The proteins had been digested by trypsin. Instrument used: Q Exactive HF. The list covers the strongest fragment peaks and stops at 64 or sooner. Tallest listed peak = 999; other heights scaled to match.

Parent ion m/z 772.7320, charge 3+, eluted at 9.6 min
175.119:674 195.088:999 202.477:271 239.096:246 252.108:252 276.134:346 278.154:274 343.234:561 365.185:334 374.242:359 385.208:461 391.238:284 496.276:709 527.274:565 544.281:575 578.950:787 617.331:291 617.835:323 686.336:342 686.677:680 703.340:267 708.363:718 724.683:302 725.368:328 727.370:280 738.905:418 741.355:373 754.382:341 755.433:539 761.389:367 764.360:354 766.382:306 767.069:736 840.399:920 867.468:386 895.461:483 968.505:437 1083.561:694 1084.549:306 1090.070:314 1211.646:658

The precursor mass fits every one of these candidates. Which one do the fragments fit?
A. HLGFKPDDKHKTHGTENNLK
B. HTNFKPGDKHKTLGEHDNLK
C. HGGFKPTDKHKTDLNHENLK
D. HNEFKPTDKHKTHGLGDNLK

HGGFKPTDKHKTDLNHENLK, choice C. Matching b and y ions: 4 for A, 3 for B, 15 for C and 4 for D.

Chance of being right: 99%
Ions assigned:
374.242: y3
754.382: y6
867.468: y7
1083.561: y9
1211.646: y10
738.905: y12^2+
895.461: y15^2+
1090.070: y19^2+
195.088: b2
252.108: b3
527.274: b5
725.368: b7
840.399: b8
968.505: b9
617.331: b11^2+
544.281: b10-H2O^2+
767.069: p-NH3^3+
617.835: b11^2+ isotope